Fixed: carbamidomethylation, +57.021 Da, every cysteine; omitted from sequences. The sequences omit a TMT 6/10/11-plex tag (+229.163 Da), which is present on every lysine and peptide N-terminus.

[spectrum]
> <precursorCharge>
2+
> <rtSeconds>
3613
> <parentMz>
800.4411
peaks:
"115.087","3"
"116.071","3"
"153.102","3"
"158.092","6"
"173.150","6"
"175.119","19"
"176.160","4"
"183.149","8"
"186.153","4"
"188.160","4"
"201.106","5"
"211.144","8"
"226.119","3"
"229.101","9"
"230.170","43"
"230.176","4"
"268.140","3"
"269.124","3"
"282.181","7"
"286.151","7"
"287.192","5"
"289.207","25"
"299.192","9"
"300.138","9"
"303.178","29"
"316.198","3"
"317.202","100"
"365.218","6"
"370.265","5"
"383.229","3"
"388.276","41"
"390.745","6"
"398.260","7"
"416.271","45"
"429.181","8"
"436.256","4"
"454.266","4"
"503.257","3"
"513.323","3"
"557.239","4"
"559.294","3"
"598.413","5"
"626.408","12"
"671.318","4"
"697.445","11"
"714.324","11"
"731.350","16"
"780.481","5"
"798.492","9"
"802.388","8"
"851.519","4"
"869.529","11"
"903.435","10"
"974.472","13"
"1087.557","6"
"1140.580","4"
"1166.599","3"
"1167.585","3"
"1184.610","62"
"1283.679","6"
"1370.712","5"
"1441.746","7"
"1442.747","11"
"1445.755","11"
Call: SVPLATAPMAEQR [99%]
Explained intensity: 83%; Backbone bonds with an ion: 10 of 12; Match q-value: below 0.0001; Protein match: Coatomer subunit gamma-1 (COPG1, Q9Y678); Position in protein: 578-590; Precursor neutral mass: 1598.868 Da
Assigned peaks:
  158.092 y1-17
  175.119 y1
  183.149 internal PL-28
  201.106 internal PM-28
  211.144 internal PL
  229.101 internal PM
  230.170 cleaved tag
  282.181 internal PLA
  286.151 y2-17
  289.207 a1
  300.138 internal APM
  303.178 y2
  317.202 b1
  383.229 internal PLAT
  388.276 a2
  398.260 b2-18
  416.271 b2
  429.181 internal PMAE
  454.266 internal PLATA
  503.257 y4
  513.323 b3
  557.239 internal PMAEQ
  598.413 a4
  626.408 b4
  697.445 b5
  714.324 y6-17
  731.350 y6
  780.481 b6-18
  798.492 b6
  802.388 y7
  851.519 b7-18
  869.529 b7
  903.435 y8
  974.472 y9
  1087.557 y10
  1166.599 y11-18
  1167.585 y11-17
  1184.610 y11
  1283.679 y12

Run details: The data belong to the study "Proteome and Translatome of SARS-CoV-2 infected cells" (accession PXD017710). Organism of origin: Homo sapiens. Proteins were subjected to digestion with trypsin. The peptide ions were fragmented by HCD; the mass spectrometer was Q Exactive HF.